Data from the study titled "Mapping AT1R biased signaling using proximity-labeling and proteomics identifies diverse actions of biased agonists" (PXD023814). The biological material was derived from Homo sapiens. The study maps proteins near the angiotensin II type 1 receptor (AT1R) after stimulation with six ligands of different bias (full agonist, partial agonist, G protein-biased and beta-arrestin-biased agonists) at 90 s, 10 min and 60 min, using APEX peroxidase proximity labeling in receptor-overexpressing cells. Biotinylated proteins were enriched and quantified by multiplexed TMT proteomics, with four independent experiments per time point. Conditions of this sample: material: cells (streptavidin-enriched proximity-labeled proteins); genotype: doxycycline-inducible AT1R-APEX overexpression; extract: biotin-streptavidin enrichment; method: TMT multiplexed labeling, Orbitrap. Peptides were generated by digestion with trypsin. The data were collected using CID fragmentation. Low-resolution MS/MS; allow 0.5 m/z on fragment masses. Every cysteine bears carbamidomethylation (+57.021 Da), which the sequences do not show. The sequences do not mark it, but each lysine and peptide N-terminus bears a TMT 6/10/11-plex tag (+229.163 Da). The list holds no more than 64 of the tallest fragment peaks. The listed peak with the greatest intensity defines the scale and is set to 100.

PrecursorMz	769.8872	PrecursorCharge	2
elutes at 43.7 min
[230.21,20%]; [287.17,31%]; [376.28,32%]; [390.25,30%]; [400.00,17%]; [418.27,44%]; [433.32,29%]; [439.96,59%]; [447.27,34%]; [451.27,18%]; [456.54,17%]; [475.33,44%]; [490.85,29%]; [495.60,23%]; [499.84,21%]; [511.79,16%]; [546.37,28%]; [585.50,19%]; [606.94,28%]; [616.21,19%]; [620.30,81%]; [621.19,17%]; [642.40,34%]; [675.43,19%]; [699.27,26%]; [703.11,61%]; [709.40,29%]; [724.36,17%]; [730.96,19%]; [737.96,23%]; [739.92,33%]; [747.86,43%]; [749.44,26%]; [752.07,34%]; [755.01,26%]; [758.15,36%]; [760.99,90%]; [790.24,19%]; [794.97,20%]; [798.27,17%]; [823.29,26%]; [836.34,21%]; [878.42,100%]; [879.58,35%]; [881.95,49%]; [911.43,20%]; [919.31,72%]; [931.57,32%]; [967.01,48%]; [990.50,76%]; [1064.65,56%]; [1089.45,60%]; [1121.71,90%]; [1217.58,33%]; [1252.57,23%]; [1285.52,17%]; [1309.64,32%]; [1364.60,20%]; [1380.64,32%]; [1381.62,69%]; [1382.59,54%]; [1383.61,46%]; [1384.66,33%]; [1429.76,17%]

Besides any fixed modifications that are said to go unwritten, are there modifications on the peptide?
No modification to report.

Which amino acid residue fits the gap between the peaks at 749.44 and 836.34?
The two peaks differ by 86.90; this matches serine (S), residue mass 87.03.

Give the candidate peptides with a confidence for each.
GMGPMSEAVQFR
How sure: 99%

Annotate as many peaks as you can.
287.17 (b1) | 390.25 (a2) | 418.27 (b2) | 433.32 (y3-NH3) | 447.27 (a3) | 475.33 (b3) | 620.30 (y5) | 621.19 (y5 isotope) | 675.43 (a5) | 703.11 (b5) | 749.44 (y6) | 760.99 (prec-H2O++) | 790.24 (b6) | 836.34 (y7) | 919.31 (b7) | 990.50 (b8) | 1064.65 (y9) | 1089.45 (b9) | 1121.71 (y10) | 1217.58 (b10) | 1252.57 (y11) | 1364.60 (b11)

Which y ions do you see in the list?
y5, y6, y7, y9, y10 and y11.